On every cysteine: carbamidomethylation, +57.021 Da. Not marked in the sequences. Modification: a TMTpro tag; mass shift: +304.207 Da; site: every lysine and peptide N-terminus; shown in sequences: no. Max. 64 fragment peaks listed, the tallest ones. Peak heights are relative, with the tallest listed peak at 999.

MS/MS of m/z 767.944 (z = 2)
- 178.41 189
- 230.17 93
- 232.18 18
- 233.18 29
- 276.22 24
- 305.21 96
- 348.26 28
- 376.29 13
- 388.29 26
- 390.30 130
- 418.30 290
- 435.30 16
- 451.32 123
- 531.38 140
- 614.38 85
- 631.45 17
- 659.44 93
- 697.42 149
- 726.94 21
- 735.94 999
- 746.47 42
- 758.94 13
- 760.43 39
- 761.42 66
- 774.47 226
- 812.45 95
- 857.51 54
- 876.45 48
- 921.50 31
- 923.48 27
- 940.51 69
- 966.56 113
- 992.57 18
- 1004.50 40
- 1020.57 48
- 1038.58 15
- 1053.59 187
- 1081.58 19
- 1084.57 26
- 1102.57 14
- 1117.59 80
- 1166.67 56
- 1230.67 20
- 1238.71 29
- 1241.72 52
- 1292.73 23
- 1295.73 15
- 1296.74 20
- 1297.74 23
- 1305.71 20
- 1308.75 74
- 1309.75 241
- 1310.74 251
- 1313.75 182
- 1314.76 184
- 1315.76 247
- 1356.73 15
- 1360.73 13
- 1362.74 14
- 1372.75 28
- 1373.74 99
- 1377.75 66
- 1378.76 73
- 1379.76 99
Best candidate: ILQDM[+15.9949]YK
Certainty: confident, 99%
Modifications: oxidation on M5 | Theoretical neutral mass: 1533.8722 Da | Intensity explained: 55% | Bond coverage: 6 of 6 | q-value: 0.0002 | Organism: Homo sapiens | Termini: one end was not made by the enzyme
Matched peaks:
305.21 → tag ion
390.30 → a1
418.30 → b1
451.32 → y1
531.38 → b2
614.38 → y2
631.45 → a3
659.44 → b3
697.42 → y3-CH4SO
735.94 → p-CH4SO 2+
746.47 → a4
758.94 → p-H2O 2+
761.42 → y3
774.47 → b4
812.45 → y4-CH4SO
857.51 → b5-CH4SO
876.45 → y4
921.50 → b5
940.51 → y5-CH4SO
1004.50 → y5
1020.57 → b6-CH4SO
1053.59 → y6-CH4SO
1084.57 → b6
1117.59 → y6

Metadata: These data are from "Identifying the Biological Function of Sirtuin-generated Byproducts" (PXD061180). Organism of origin: Homo sapiens. Experimental condition: strain: HCT116; material: cell lysate; extract: soluble fraction after 48-58 °C heat gradient; multiplexed treatments: water control, O-acetyl-ADP-ribose, ADP-ribose, nicotinamide, NAD, AMP (1 mM each). The digest was prepared with trypsin. Peptides were fragmented with HCD and the spectra were recorded on Orbitrap Fusion Lumos.